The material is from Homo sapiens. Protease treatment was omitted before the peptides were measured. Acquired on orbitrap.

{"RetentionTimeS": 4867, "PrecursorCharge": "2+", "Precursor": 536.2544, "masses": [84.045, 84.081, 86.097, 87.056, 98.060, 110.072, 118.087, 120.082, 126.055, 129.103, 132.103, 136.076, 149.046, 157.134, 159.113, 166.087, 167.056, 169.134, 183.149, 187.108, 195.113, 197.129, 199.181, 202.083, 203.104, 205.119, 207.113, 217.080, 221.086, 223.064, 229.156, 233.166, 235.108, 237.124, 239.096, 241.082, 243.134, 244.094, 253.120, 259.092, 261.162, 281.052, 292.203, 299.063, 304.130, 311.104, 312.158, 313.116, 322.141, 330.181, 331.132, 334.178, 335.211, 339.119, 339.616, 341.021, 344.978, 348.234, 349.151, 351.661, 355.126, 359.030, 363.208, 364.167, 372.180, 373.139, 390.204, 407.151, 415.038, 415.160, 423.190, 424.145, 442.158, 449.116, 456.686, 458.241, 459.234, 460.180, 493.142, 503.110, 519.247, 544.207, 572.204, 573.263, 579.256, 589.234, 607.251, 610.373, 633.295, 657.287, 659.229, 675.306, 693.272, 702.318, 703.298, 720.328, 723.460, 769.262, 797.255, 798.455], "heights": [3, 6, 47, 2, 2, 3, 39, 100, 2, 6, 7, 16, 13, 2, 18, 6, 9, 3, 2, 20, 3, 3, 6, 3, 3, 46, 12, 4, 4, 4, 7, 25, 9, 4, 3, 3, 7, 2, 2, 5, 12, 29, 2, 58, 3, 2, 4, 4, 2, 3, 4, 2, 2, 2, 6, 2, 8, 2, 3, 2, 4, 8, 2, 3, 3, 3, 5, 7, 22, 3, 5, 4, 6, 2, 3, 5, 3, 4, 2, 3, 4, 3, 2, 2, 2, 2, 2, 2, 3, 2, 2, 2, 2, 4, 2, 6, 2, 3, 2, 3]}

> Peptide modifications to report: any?
No, none to report.

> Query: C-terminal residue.
That is valine (V).

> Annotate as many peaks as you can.
120.082	immonium F
86.097	immonium L/I
205.119	y2
118.087	y1
233.166	a2
187.108	y2-H2O
207.113	int. SF-CO
261.162	b2
235.108	int. SF
243.134	int. LE
720.328	b6
390.204	b3
259.092	int. EE
519.247	b4
355.126	int. EEN-H2O
702.318	b6-H2O
202.083	int. NS
241.082	int. EE-H2O
373.139	int. EEN
349.151	int. NSF
304.130	int. SFS-H2O
84.045	immonium E-H2O
372.180	int. LEE
633.295	b5
87.056	immonium N
334.178	y3-H2O
244.094	int. EN
322.141	int. SFS
703.298	b6-NH3

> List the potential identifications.
FLEENSFSV
Est. probability: 0.99